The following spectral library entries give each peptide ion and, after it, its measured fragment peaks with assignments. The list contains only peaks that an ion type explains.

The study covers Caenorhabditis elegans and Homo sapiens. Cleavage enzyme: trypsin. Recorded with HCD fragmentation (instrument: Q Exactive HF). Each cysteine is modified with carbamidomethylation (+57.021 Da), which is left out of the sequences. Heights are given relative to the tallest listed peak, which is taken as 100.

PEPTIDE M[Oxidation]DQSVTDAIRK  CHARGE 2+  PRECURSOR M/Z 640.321
mz[101.071]=47 immonium Q
mz[112.087]=12 immonium R-NH3
mz[129.103]=78 y1-H2O+
mz[130.086]=42 y1-NH3+
mz[147.113]=100 y1+
mz[199.072]=29 b2-CH4SO+
mz[263.071]=36 b2+
mz[303.215]=14 y2+
mz[327.130]=18 b3-CH4SO+
mz[391.127]=36 b3+
mz[487.334]=36 y4+
mz[500.774]=31 y9-NH3++
mz[602.362]=16 y5+
mz[631.315]=13 p-H2O++
mz[703.415]=78 y6+
mz[802.488]=39 y7+
mz[889.513]=59 y8+
mz[1017.574]=28 y9+
mz[1132.593]=21 y10+
Conf.: 99%

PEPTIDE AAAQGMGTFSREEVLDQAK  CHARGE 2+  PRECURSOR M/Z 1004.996
mz[143.082]=26 b2+
mz[147.113]=48 y1+
mz[186.088]=13 internal QG
mz[200.104]=27 internal AQ
mz[200.141]=13 y2-H2O+
mz[214.119]=24 b3+
mz[218.151]=53 y2+
mz[229.118]=11 internal EV
mz[244.093]=29 internal DQ
mz[257.122]=11 internal AQG
mz[271.141]=17 internal AAQ
mz[328.197]=37 y3-H2O+
mz[329.183]=55 y3-NH3+
mz[346.209]=34 y3+
mz[357.176]=19 internal LDQ
mz[399.198]=15 b5+
mz[461.236]=46 y4+
mz[574.318]=42 y5+
mz[668.806]=15 b13++
mz[673.386]=16 y6+
mz[718.337]=12 b14++
mz[805.883]=14 y14++
mz[834.398]=17 y15++
mz[898.424]=17 y16++
mz[922.936]=12 b18-H2O++
mz[933.955]=21 y17++
mz[969.457]=17 y18++
mz[995.982]=44 p-H2O++
mz[1336.593]=29 b13+
mz[1435.668]=28 b14+
mz[1462.698]=13 y13-NH3+
mz[1479.731]=30 y13+
mz[1548.741]=28 b15+
mz[1663.779]=100 b16+
mz[1667.787]=40 y15+
mz[1791.825]=24 b17+
Conf.: 99%

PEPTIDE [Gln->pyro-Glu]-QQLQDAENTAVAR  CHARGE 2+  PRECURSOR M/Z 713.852
mz[101.072]=25 immonium Q
mz[102.055]=24 immonium E
mz[158.093]=11 y1-NH3+
mz[175.119]=76 y1+
mz[212.104]=20 a2+
mz[240.098]=81 b2+
mz[242.150]=47 internal AVA
mz[246.157]=56 y2+
mz[325.188]=27 a3+
mz[345.224]=25 y3+
mz[353.183]=52 b3+
mz[357.178]=21 internal LQD
mz[370.210]=13 internal QLQ
mz[416.261]=23 y4+
mz[517.311]=17 y5+
mz[528.758]=19 y10-H2O++
mz[596.264]=24 b5+
mz[631.354]=47 y6+
mz[760.397]=50 y7+
mz[831.431]=59 y8+
mz[946.462]=100 y9+
mz[1057.489]=20 y10-NH3+
mz[1074.521]=27 y10+
Conf.: 99%

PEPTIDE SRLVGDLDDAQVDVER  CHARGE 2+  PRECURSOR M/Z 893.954
mz[175.119]=100 y1+
mz[187.071]=7 internal DA
mz[201.123]=13 internal DL-CO
mz[227.114]=44 b2-NH3+
mz[229.119]=9 internal DL
mz[244.141]=21 b2+
mz[287.134]=15 y2-NH3+
mz[304.162]=9 y2+
mz[340.198]=26 b3-NH3+
mz[403.231]=85 y3+
mz[456.296]=10 b4+
mz[628.344]=79 b6+
mz[745.382]=9 y6+
mz[816.426]=51 y7+
mz[856.449]=36 b8+
mz[884.945]=15 p-H2O++
mz[885.441]=20 p-NH3++
mz[931.449]=30 y8+
mz[971.470]=50 b9+
mz[1046.468]=10 y9+
mz[1159.561]=58 y10+
mz[1170.557]=10 b11+
mz[1269.629]=8 b12+
mz[1331.620]=15 y12+
mz[1332.616]=16 y12+ 13C
mz[1384.663]=42 b13+
mz[1430.664]=12 y13+
mz[1543.765]=12 y14+
mz[1612.778]=12 b15+
Conf.: 99%